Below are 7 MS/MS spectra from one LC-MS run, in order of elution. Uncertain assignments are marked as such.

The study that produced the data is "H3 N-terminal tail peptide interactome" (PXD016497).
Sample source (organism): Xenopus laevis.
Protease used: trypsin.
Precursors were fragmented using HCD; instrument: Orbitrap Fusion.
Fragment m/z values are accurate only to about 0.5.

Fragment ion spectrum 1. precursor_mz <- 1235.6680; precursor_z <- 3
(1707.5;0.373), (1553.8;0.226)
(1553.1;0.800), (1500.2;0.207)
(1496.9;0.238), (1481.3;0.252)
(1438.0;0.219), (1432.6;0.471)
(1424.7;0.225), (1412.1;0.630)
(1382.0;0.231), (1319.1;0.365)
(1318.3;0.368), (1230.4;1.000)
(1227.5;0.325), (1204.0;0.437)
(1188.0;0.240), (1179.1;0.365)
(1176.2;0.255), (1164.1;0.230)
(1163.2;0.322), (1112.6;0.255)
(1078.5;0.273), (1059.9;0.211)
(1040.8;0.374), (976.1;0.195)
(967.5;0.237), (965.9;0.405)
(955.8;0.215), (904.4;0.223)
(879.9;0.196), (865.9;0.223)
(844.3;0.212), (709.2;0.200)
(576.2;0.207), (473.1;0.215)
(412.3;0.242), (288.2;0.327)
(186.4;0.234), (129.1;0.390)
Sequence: TAVSNKPAQGIGKKPATVGNGEDESAELIQQINVLK - low
Interpreted peaks: 955.8 y8, 1163.2 y22 2+, 1227.5 y23 2+ +K, 1553.1 y30 2+, 879.9 b27 3+, 1432.6 b29 2+ +LI, 1040.8 b31 3+ +QQ, 129.1 y1-H2O, 865.9 b18-H2O 2+, 473.1 b5 or y4, 1078.5 y31 3+ or b32 3+

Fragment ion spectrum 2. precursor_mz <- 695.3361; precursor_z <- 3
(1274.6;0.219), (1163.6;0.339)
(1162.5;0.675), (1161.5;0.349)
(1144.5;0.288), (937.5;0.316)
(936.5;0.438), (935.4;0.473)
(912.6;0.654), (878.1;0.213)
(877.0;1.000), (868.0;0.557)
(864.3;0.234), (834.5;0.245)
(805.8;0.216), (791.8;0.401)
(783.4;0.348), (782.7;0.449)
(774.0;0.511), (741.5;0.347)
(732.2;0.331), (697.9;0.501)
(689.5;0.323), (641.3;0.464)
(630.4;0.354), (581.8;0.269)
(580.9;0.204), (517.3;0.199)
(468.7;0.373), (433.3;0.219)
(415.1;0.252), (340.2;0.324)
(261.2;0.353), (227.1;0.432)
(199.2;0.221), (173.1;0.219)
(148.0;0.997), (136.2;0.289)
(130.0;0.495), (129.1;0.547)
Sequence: GTAEGGHYELEHLSTIGALE - fairly high
Chemical formula: C90H138N24O33
Theoretical neutral mass: 2082.9858 Da
Bond coverage: 8 of 19
Species: Xenopus laevis
Interpreted peaks: 148.0 y1 +E, 261.2 y2 +L, 1144.5 b11, 641.3 b12 2+ +H, 697.9 b13 2+ +L, 741.5 b14 2+ +S, 791.8 b15 2+ +T, 877.0 b17 2+ +IG, 912.6 b18 2+ +A, 868.0 b17-H2O 2+, 689.5 precursor-H2O 3+, 136.2 Y immonium

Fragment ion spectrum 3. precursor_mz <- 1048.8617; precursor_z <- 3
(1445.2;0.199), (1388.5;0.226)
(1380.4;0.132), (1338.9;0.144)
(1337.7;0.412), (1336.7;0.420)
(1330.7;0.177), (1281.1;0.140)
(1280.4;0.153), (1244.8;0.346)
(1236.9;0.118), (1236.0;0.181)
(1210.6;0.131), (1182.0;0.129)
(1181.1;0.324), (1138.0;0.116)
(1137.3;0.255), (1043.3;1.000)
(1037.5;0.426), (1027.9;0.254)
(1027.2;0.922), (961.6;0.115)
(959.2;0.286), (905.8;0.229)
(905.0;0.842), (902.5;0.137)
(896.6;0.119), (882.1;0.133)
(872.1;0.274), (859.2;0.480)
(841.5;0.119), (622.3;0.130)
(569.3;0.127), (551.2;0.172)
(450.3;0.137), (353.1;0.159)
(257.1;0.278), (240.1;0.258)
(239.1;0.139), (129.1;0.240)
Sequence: QQLDTAQSTAAILQDENQQLKQELSESK - fairly high
Chemical formula: C130H218N38O52
Theoretical neutral mass: 3143.5582 Da
Bond coverage: 10 of 27
Species: Xenopus laevis
Interpreted peaks: 450.3 y4, 902.5 y15 2+, 959.2 y16 2+ +L, 1137.3 y20 2+, 1181.1 y21 2+ +S, 1244.8 y22 2+ +Q, 1280.4 y23 2+ +A, 1330.7 y24 2+ +T, 1388.5 y25 2+ +D, 1445.2 y26 2+ +L, 257.1 b2 +QQ, 239.1 b2-H2O, 240.1 b2-NH3, 353.1 b3-NH3, 569.3 b5-NH3, 1210.6 b12-H2O, 129.1 y1-H2O or b2 2+

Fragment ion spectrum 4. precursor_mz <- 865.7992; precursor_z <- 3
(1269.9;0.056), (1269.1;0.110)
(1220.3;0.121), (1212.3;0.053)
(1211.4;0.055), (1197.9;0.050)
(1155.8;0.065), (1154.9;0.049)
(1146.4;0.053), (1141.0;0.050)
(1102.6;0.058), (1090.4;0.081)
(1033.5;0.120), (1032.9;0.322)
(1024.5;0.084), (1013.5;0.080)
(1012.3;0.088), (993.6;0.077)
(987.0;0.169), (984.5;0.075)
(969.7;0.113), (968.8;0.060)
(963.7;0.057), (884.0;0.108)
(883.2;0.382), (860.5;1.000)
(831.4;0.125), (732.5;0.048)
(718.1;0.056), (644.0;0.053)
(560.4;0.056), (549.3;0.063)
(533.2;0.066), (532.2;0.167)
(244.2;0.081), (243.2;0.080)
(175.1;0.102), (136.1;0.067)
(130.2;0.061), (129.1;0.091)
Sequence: RMEDALDNYVIRGVTHNIPLLR - fairly high
Chemical formula: C113H187N35O33S
Theoretical neutral mass: 2594.3751 Da
Bond coverage: 7 of 21
Species: Xenopus laevis
Interpreted peaks: 175.1 y1 +R, 963.7 y8, 560.4 y10 2+ +GV, 883.2 y15 2+, 1032.9 y18 2+ +ALD, 1220.3 y21 2+ +MED, 532.2 b4, 831.4 b7 +ALD, 732.5 b19 3+, 1102.6 y10-NH3, 129.1 a1, 1090.4 y19 2+ or b9-H2O, 136.1 Y immonium, 533.2 b4 M+1

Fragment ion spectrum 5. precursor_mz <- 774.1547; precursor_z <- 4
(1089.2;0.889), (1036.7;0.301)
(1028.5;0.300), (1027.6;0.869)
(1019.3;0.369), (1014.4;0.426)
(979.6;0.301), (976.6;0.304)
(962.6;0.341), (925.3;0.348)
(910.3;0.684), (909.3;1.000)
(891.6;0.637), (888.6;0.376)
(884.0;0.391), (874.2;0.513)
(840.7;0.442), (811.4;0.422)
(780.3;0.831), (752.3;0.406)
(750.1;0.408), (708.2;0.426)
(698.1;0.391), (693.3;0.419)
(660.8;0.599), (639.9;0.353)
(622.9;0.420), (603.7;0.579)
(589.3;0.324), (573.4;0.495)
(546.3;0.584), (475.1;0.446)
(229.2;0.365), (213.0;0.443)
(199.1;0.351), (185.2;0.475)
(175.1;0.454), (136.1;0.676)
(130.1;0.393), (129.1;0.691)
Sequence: LVEQLKEERELLNSTTSTIESFAAQEK - fairly high
Chemical formula: C133H221N35O49
Theoretical neutral mass: 3092.5877 Da
Bond coverage: 8 of 26
Interpreted peaks: 475.1 y4, 546.3 y5 +A, 693.3 y6 +F, 780.3 y7 +S, 909.3 y8 +E, 752.3 y20 3+, 213.0 b2 +LV, 1036.7 b18 2+, 129.1 y1-H2O, 185.2 a2, 910.3 y8 M+1

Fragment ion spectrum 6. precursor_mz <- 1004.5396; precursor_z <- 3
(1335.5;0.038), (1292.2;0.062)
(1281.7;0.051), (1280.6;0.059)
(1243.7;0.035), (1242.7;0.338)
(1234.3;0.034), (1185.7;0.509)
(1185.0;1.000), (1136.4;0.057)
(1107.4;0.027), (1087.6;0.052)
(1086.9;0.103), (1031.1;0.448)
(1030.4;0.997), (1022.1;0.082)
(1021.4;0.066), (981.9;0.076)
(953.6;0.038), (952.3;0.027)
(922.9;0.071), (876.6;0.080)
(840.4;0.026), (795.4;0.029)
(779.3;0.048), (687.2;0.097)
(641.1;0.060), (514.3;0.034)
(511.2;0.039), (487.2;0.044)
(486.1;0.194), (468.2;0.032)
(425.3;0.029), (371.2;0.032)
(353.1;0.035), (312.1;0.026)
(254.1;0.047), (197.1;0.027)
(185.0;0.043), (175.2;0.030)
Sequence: ASPSSVDPVIPPIPMNEPPPGFRDILLR - fairly high
Chemical formula: C137H219N35O39S
Theoretical neutral mass: 3010.5950 Da
Bond coverage: 9 of 27
Species: Xenopus laevis
Interpreted peaks: 175.2 y1 +R, 514.3 y4 +ILL, 1280.6 y11, 641.1 y11 2+, 876.6 y15 2+, 1030.4 y18 2+ +PPI, 687.2 y18 3+, 1136.4 y20 2+ +VI, 1185.0 y21 2+ +P, 1335.5 y24 2+ +SVD, 840.4 b9, 953.6 b10 +I, 511.2 b6-H2O, 1086.9 y19 2+ or y9, 1281.7 y11 M+1

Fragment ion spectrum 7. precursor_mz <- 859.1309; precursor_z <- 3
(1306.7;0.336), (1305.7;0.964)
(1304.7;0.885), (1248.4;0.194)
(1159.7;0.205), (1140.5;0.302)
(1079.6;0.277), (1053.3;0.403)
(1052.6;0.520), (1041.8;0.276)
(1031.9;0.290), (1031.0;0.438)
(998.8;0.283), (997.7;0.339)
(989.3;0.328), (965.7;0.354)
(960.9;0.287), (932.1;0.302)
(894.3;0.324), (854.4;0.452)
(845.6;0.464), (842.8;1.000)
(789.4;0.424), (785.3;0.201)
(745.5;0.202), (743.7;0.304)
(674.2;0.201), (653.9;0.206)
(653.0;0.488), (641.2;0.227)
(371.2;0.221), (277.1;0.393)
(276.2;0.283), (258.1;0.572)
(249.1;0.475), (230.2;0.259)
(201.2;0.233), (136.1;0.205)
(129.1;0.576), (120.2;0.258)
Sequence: QEIFQEQLAAIPEFKELGPLFK - fairly high
Chemical formula: C122H187N27O34
Theoretical neutral mass: 2574.3734 Da
Bond coverage: 5 of 21
Interpreted peaks: 674.2 y6, 1304.7 y11, 653.0 y11 2+, 965.7 y17 2+, 1159.7 y20 2+ +IFQ, 258.1 b2 +QE, 371.2 b3 +I, 129.1 y1-H2O, 276.2 y2-H2O, 785.3 y7-H2O, 1140.5 b10-H2O, 230.2 a2, 120.2 F immonium